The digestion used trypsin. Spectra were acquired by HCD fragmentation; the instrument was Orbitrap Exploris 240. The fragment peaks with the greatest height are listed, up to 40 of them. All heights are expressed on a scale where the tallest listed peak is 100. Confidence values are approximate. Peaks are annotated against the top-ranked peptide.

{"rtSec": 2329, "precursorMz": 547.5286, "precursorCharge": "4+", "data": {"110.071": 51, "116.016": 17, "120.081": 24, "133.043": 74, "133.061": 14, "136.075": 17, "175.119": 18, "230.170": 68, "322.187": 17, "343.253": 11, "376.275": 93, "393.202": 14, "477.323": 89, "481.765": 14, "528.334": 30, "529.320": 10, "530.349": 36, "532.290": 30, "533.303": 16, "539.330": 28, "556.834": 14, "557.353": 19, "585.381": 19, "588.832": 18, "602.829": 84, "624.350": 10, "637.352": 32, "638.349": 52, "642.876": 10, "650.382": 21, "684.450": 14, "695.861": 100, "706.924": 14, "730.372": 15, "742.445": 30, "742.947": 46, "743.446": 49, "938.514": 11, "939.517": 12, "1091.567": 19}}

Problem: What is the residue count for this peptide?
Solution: It contains 14 residues.

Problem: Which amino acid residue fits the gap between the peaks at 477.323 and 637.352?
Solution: The residue matching the gap of 160.029 is cysteine (C) with carbamidomethylation, residue mass 160.031.

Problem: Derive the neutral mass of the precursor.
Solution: The neutral mass is 2186.085 Da, from (m/z − 1.00728) × 4.

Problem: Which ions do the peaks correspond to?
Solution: 133.043 (imm. C(cam)), 136.075 (imm. Y), 230.170 (cleaved tag), 343.253 (b(1)), 376.275 (y(1)), 477.323 (y(2)), 481.765 (b(6)^2), 602.829 (b(8)^2), 637.352 (y(3)), 638.349 (b(9)^2), 695.861 (b(10)^2), 742.445 (b(4)), 1091.567 (b(7))

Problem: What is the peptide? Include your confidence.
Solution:
  (+229.16)-LRENYGELADC(+57.02)C(+57.02)TK(+229.16) [confident]

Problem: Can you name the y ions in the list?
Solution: y1, y2 and y3.

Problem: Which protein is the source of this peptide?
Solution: Albumin (Alb, P07724), residues 104 to 117.